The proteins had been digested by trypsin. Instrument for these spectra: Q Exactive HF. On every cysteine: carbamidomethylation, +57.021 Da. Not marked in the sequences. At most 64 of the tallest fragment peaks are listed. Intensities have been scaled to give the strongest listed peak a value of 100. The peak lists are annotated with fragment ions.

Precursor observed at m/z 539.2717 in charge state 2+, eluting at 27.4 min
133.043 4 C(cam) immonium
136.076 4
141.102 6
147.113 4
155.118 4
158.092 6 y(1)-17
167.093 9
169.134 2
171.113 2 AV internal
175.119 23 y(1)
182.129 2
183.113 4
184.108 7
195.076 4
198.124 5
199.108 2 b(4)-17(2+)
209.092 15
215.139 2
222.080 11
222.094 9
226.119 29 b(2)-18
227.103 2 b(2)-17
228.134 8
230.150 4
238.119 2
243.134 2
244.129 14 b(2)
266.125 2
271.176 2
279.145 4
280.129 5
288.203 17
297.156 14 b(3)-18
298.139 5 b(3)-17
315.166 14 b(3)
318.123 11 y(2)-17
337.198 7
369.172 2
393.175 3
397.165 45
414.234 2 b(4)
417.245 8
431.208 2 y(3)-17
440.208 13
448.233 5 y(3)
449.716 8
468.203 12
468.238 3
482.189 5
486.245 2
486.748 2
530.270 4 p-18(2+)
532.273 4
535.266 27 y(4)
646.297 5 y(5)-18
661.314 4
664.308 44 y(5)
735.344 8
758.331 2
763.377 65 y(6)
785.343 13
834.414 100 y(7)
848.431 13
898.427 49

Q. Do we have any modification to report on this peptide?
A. No reportable modification.

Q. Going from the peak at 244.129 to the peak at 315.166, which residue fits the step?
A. Taking the difference yields 71.037, in agreement with alanine (A), residue mass 71.037.

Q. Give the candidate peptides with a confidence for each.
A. {"DKAVESLCR": 0.99}

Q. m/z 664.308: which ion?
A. It is y(5) at m/z 664.308: the last 5 residues (ESLCR), charge 1+.

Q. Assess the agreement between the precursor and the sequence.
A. By calculation the m/z is 539.2715, which means an error of +0.4 ppm.

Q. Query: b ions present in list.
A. b2, b3 and b4.